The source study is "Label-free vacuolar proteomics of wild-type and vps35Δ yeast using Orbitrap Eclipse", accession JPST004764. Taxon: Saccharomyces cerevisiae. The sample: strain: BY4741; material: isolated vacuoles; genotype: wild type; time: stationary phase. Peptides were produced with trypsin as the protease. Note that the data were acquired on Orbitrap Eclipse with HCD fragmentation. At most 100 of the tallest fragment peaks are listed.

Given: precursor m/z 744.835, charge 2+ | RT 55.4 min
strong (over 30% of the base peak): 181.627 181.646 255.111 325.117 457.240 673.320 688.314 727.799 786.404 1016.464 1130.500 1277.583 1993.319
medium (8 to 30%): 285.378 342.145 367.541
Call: NPFNDDISEYFK [high]
Mods: none
Share of listed intensity explained: 54%
Cleavages seen: 6 of 11
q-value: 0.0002
From protein: Putative Xaa-Pro aminopeptidase FRA1 (FRA1, Q07825)
Protein positions: 368-379
Organism: Saccharomyces cerevisiae
Residues whose order the peaks leave open: N1-P2, S8-E9, Y10-K12
Matched peaks: y9 = 1130.500, y5 = 673.320, y8 = 1016.464, y10 = 1277.583, y6 = 786.404, y3 = 457.240, b3-NH3 = 342.145